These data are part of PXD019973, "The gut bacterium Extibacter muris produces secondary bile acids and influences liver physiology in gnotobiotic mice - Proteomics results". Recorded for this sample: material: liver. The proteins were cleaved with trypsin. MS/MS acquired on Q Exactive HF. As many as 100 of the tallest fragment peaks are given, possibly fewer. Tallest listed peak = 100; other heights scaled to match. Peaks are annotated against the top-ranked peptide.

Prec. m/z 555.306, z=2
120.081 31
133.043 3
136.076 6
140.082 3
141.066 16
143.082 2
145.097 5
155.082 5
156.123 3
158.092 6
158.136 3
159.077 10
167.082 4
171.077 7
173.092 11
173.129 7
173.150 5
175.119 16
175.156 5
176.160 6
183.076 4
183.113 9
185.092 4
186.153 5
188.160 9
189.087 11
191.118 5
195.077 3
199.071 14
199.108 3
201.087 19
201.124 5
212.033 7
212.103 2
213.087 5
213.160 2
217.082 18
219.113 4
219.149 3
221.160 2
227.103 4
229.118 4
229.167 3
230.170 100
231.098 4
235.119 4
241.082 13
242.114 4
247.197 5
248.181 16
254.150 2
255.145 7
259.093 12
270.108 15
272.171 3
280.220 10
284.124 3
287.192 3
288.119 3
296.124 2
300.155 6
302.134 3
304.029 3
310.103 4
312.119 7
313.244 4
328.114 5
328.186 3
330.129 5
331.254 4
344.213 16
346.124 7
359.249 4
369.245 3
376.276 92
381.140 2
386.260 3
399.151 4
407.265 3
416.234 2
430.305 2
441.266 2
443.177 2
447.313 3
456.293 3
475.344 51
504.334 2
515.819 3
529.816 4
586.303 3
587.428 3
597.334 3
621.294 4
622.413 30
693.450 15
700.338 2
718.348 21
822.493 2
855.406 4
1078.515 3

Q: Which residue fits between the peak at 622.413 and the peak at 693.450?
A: The two peaks differ by 71.037; this matches alanine (A), residue mass 71.037.

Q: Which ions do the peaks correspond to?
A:
  376.276 y1
  475.344 y2
  622.413 y3
  693.450 y4
  822.493 y5
  159.077 b2
  288.119 b3
  359.249 y1-NH3
  141.066 b2-H2O
  270.108 b3-H2O
  399.151 b4-H2O
  312.119 int. EEA-H2O
  328.114 int. SEE-H2O
  330.129 int. EEA
  346.124 int. SEE
  120.081 Imm-F
  230.170 cleaved tag

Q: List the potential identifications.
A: ASEEAFVK[+229.1629] (prob. 99%)

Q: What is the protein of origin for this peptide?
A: Clathrin light chain B (Cltb, Q6IRU5), residues 174 to 181.

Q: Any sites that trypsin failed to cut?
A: None present.

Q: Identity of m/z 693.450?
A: m/z 693.450, ion y4, the last 4 residues (AFVK), charge 1+.

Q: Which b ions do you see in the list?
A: b2 and b3.